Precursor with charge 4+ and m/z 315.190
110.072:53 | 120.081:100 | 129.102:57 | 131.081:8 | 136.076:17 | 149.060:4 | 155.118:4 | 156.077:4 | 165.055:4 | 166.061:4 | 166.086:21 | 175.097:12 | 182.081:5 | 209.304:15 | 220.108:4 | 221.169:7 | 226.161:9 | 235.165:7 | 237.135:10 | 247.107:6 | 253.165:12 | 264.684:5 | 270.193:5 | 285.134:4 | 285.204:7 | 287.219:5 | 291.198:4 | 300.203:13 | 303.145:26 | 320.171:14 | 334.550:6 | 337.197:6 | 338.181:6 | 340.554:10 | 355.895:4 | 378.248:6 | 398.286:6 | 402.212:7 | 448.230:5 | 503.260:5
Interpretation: IRKASAKTVHF
How sure: firm
Not ruled out: -
PTMs: none; Elemental formula: C57H96N18O14; Cleavages seen: 7 of 10; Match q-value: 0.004; Stretches of unproven order: I1-R2, S5-K7
Marked peaks: 110.072 = imm(H), 120.081 = imm(F), 166.086 = y(1), 226.161 = b(4)-H2O++, 235.165 = b(4)++, 237.135 = int(VH), 253.165 = b(2)-NH3, 270.193 = b(2), 285.134 = y(2)-H2O, 285.204 = int(RK), 303.145 = y(2), 320.171 = int(TVH-H2O), 338.181 = int(TVH), 378.248 = b(7)++, 398.286 = b(3), 402.212 = y(3), 503.260 = y(4)

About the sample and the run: The sample material stems from Macrostomum lignano. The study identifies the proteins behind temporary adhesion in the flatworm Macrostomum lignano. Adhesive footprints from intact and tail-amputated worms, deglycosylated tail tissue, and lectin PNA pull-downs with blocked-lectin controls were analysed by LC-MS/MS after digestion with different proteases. Experimental condition: strain: DV1; material: adhesive footprints. Proteolytic enzyme: chymotrypsin. Fragmentation was carried out by HCD, with Q Exactive as the instrument.